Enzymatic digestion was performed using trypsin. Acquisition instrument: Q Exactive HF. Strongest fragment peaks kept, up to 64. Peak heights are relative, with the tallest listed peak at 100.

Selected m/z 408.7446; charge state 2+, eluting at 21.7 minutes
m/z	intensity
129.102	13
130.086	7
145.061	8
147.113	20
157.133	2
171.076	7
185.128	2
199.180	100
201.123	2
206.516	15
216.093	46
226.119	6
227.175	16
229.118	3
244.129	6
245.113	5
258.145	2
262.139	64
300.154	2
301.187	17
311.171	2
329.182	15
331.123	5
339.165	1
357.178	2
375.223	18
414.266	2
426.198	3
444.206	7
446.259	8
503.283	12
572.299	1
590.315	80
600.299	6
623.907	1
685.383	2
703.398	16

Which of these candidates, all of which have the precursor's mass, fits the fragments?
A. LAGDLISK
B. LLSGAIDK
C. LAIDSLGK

B, sequence LLSGAIDK. b and y ions with a match: 4 for A, 8 for B and 3 for C.

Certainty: 99%
Peak annotations: y1-H2O at 129.102; y1-NH3 at 130.086; internal SG at 145.061; y1 at 147.113; internal AI-CO at 157.133; internal AI at 185.128; a2 at 199.180; internal LS at 201.123; b2 at 227.175; internal ID at 229.118; y2-H2O at 244.129; y2-NH3 at 245.113; internal LSG at 258.145; y2 at 262.139; internal AID at 300.154; internal LSGA at 329.182; internal GAID at 357.178; y3 at 375.223; y4 at 446.259; y5 at 503.283; y6-H2O at 572.299; y6 at 590.315; y7-H2O at 685.383; y7 at 703.398